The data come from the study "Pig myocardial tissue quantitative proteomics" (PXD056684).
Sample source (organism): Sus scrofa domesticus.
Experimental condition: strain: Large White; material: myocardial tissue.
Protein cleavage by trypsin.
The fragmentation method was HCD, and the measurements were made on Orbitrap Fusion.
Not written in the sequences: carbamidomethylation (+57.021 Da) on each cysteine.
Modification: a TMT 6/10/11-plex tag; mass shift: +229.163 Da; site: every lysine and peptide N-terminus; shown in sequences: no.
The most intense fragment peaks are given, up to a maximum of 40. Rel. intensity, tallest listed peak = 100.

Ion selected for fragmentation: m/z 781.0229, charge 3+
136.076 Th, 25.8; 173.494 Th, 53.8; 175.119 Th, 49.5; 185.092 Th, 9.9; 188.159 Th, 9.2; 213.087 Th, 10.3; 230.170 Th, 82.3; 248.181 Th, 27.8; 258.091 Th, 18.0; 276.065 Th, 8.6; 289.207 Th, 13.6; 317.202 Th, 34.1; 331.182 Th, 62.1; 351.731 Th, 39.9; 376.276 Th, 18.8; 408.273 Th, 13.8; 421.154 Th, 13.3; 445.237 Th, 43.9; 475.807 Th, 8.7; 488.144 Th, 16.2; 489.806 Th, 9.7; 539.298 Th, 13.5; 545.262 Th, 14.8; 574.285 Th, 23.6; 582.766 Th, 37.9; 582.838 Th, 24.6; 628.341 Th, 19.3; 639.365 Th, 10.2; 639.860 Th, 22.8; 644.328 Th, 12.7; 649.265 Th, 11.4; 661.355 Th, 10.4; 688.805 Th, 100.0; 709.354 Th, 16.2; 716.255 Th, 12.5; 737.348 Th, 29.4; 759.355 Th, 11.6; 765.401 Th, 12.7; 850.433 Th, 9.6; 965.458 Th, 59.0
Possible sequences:
#1 SPCYIDPDCDLDVACRR 99%
PTMs: only the fixed ones; Share of listed intensity explained: 72%; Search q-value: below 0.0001; Neutral mass: 2340.047 Da
Assignments:
688.805  y11(2+)
230.170  intact tag
331.182  y5(2+)
965.458  b6
175.119  y1
445.237  y7(2+)
582.766  y9(2+)
317.202  b1
737.348  b4
136.076  imm. Y
574.285  b3
258.091  internal-PC
488.144  internal-DPDC
709.354  a4
545.262  y4-NH3
289.207  a1
421.154  internal-PCY
644.328  y5-NH3
716.255  internal-PDCDLD
759.355  y6-NH3
649.265  internal-PCYID
661.355  y5
213.087  internal-DP
185.092  internal-DP-CO
850.433  b5
276.065  internal-DC